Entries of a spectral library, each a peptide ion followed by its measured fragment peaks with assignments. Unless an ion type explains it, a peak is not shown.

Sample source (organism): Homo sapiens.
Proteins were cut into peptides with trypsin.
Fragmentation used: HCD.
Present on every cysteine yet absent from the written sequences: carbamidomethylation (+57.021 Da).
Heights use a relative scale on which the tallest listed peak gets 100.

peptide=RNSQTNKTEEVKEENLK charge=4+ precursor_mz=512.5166
147.113 = 76 y1; 203.102 = 16 int TE-CO; 213.086 = 11 int TE-H2O
216.098 = 4 int SQ; 228.171 = 5 int VK; 231.098 = 25 int TE
240.135 = 10 int KE-H2O; 241.082 = 12 int EE-H2O; 244.093 = 5 int EN
258.144 = 3 int KE; 259.093 = 11 int EE; 260.196 = 17 y2
271.151 = 24 b2; 340.173 = 4 b3-H2O; 355.126 = 15 int EEN-H2O
357.214 = 10 y3-NH3; 358.185 = 23 b3; 360.141 = 14 int TEE
373.134 = 12 int EEN; 374.241 = 17 y3; 380.710 = 8 y6++
430.247 = 4 y7++; 458.246 = 9 a4; 485.270 = 4 y4-H2O
486.242 = 61 b4; 488.235 = 5 int KTEE; 503.285 = 28 y4
521.747 = 4 b9-NH3++; 559.295 = 13 y9++; 569.281 = 13 b5-H2O
570.268 = 5 b5-NH3; 585.777 = 4 b10-H2O++; 586.269 = 4 b10-NH3++
587.291 = 39 b5; 594.784 = 5 b10++; 609.813 = 5 y10++
614.314 = 28 y5-H2O; 615.306 = 11 y5-NH3; 632.325 = 100 y5
644.316 = 4 b11++; 673.341 = 10 a6; 683.325 = 4 b6-H2O
684.314 = 9 b6-NH3; 701.331 = 49 b6; 743.397 = 5 y6-NH3
760.419 = 51 y6; 829.419 = 16 b7; 859.484 = 10 y7
894.413 = 3 b15++; 988.522 = 10 y8; 1117.560 = 4 y9
1218.609 = 5 y10
Assignment confidence: confident, 99%

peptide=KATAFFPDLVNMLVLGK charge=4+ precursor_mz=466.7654
104.053 = 11 Imm-M; 120.081 = 100 Imm-F; 129.103 = 15 y1-H2O
130.087 = 6 y1-NH3; 147.113 = 8 y1; 173.092 = 3 int AT
183.113 = 2 b2-NH3; 185.092 = 6 int PD-CO; 185.165 = 8 int LV-CO
186.124 = 6 y2-H2O; 187.108 = 4 y2-NH3; 200.140 = 3 b2
201.124 = 4 int DL-CO; 204.135 = 32 y2; 208.647 = 1 y4++
213.087 = 21 int PD; 213.160 = 5 int LV; 214.119 = 4 int VN
217.137 = 2 int ML-CO; 229.119 = 2 int DL; 245.132 = 3 int ML
317.219 = 24 y3; 320.161 = 5 int TAF; 326.172 = 13 int PDL
327.204 = 3 int LVN; 344.202 = 2 int MLV; 359.175 = 5 int NML
372.225 = 6 b4; 416.287 = 31 y4; 425.240 = 4 int PDLV
458.245 = 4 int LVNM; 491.299 = 7 a5; 501.283 = 7 b5-H2O
519.294 = 30 b5; 529.372 = 10 y5; 539.283 = 7 int PDLVN
599.849 = 3 y11++; 638.367 = 2 a6; 660.410 = 4 y6
666.361 = 10 b6; 670.326 = 4 int PDLVNM; 774.455 = 7 y7
873.522 = 4 y8; 878.443 = 9 b8; 986.614 = 2 y9
991.526 = 12 b9; 1090.590 = 3 b10; 1101.633 = 3 y10
1204.639 = 2 b11
Assignment confidence: confident, 99%

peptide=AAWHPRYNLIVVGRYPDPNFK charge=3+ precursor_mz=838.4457
212.103 = 5 int PN; 294.180 = 11 y2; 359.172 = 4 int PNF
391.194 = 1 y3-NH3; 408.223 = 3 y3; 438.228 = 3 a4
466.222 = 3 b4; 487.268 = 2 y4-H2O; 488.249 = 4 y4-NH3
498.742 = 5 b8++; 505.277 = 65 y4; 555.288 = 10 b9++
611.827 = 8 b10++; 661.363 = 6 b11++; 717.359 = 2 y6
729.056 = 1 y18+++; 817.451 = 3 b14++; 832.442 = 1 precursor-H2O+++
832.782 = 4 precursor-NH3+++; 898.981 = 3 b15++; 979.471 = 1 b8-NH3
996.509 = 6 b17-NH3++; 1005.031 = 100 b17++; 1016.041 = 2 y17-NH3++
1024.557 = 5 y17++; 1053.548 = 2 b18++; 1076.523 = 3 y9-NH3
1081.571 = 3 a9; 1093.552 = 7 y9; 1109.569 = 4 b9
1110.575 = 16 b19++; 1175.607 = 3 y10-NH3; 1184.113 = 1 b20++
1192.615 = 6 y10; 1222.659 = 5 b10; 1274.641 = 1 y11-NH3
1291.682 = 6 y11; 1321.706 = 2 b11
Assignment confidence: confident, 99%

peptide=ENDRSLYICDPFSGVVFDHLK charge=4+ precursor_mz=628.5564
217.133 = 26 int PF-CO; 219.149 = 21 int VF-CO; 245.129 = 12 int PF
247.145 = 4 int VF; 251.151 = 8 int HL; 260.197 = 9 y2
274.120 = 9 int IC; 276.065 = 30 int CD; 332.160 = 10 int PFS
360.157 = 4 int DPF; 389.150 = 10 int ICD; 397.257 = 21 y3
488.251 = 8 int PFSGV; 512.283 = 18 y4; 584.242 = 13 b5-H2O
602.254 = 8 b5; 614.330 = 10 y11-H2O++; 623.335 = 45 y11++
641.339 = 4 y5-H2O; 659.350 = 46 y5; 680.846 = 7 y12++
687.346 = 18 a6; 697.328 = 52 b6-H2O; 715.336 = 44 b6
758.420 = 57 y6; 760.868 = 11 y13++; 817.413 = 5 y14++
850.407 = 30 a7; 857.486 = 4 y7; 860.387 = 49 b7-H2O
878.399 = 100 b7; 914.510 = 39 y8; 973.481 = 14 b8-H2O
974.466 = 14 b8-NH3; 983.534 = 9 y9-H2O; 991.486 = 30 b8
1001.543 = 65 y9; 1148.617 = 19 y10; 1245.663 = 35 y11
1266.541 = 20 b10; 1360.682 = 4 y12
Assignment confidence: confident, 99%

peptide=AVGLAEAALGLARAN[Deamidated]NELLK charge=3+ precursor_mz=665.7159
143.118 = 83 a2; 147.113 = 32 y1; 171.113 = 53 b2
199.180 = 5 int LL-CO; 201.088 = 13 int AE; 227.176 = 4 int LL
228.134 = 49 b3; 242.150 = 16 int GLA; 260.196 = 29 y2
272.124 = 7 int AEA; 313.189 = 9 int AALG; 343.163 = 6 int AEAA
373.281 = 7 y3; 600.343 = 16 y11++; 616.366 = 27 y5
656.883 = 8 y12++; 692.404 = 16 y13++; 727.919 = 44 y14++
792.438 = 42 y15++; 802.423 = 9 y7; 827.958 = 80 y16++
884.495 = 6 y17++; 913.013 = 81 y18++; 913.514 = 100 y18++ M+1
941.502 = 8 y8-NH3; 1029.560 = 7 y9; 1182.651 = 8 y11-NH3
1199.674 = 27 y11; 1312.760 = 6 y12; 1313.753 = 8 y12 M+1
Assignment confidence: fairly confident, 95%